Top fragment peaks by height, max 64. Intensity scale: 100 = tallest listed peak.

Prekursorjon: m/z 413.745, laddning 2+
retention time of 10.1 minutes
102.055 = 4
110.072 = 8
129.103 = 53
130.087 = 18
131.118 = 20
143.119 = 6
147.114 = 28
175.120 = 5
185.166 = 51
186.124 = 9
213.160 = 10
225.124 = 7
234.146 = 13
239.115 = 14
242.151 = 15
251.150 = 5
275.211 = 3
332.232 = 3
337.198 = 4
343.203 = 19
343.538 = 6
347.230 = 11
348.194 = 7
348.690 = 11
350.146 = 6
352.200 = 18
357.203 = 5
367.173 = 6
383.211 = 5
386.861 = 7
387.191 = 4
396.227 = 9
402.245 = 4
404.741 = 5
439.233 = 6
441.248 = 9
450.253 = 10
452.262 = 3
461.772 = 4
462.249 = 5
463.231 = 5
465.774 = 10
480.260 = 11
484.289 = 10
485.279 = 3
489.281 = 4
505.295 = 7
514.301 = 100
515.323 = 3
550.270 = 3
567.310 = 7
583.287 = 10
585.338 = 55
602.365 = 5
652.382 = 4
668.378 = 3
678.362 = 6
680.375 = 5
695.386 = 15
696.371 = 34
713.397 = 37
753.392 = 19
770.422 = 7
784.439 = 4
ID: IQTHISK
Chance of being right: 0.99
Alternative assignments: none found
Mods: none
Molecular formula: C36H63N11O11
Calculated monoisotopic mass: 825.4709 Da
Intensity explained: 54%
Termini: one end was not made by the enzyme
Explained peaks: 110.072 -> immonium H | 129.103 -> y1-H2O | 130.087 -> y1-NH3 | 147.114 -> y1 | 225.124 -> b2-NH3 | 234.146 -> y2 | 239.115 -> int TH | 242.151 -> b2 | 251.150 -> int HI | 343.203 -> b3 | 347.230 -> y3 | 348.194 -> y6-H2O^2 | 348.690 -> y6-NH3^2 | 352.200 -> int THI | 357.203 -> y6^2 | 367.173 -> int QTH | 404.741 -> precursor-H2O^2 | 439.233 -> int THIS | 452.262 -> a4 | 462.249 -> b4-H2O | 463.231 -> b4-NH3 | 480.260 -> b4 | 484.289 -> y4 | 585.338 -> y5 | 652.382 -> a6 | 680.375 -> b6 | 695.386 -> y6-H2O | 696.371 -> y6-NH3 | 713.397 -> y6

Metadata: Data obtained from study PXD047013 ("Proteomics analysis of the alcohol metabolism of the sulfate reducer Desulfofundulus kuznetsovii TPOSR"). Sample: Desulfofundulus sp. TPOSR. Sample conditions: strain: TPOSR (DSM 110707); genome: GCF_011393055.1; material: cells; treatment: lactate (20 mM) as electron donor; time: mid-exponential phase. The protease here was trypsin. The instrument in this experiment was Orbitrap Exploris 480; ions were fragmented by HCD.